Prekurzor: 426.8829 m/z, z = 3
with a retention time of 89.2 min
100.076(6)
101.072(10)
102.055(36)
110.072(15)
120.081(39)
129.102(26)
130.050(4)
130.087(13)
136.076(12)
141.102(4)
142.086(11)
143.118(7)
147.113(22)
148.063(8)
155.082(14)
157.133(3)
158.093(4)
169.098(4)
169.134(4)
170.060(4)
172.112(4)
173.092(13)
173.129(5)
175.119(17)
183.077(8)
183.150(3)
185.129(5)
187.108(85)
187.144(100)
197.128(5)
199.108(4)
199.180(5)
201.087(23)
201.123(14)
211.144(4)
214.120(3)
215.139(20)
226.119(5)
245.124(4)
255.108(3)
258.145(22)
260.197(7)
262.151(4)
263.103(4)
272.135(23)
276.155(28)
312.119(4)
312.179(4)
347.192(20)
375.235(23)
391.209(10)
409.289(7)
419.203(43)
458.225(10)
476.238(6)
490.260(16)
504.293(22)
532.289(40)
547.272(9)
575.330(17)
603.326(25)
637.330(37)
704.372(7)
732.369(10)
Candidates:
1. RDFLAEAEAK[Carboxymethyl]A, probability 70%
Precursor neutral mass: 1277.627 Da
Peak identities:
102.06 → imm E
120.08 → imm F
255.11 → b2-NH3
258.15 → y2-H2O
272.14 → b2
276.16 → y2
347.19 → y3
391.21 → a3
419.20 → b3
458.23 → y4-H2O
476.24 → y4
504.29 → a4
532.29 → b4
547.27 → y5
575.33 → a5
603.33 → b5
704.37 → a6
732.37 → b6

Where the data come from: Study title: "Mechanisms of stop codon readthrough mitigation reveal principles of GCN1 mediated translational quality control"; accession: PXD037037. Organisms in this study: Caenorhabditis elegans and Homo sapiens. Protease used: trypsin. Acquired on Q Exactive HF with HCD.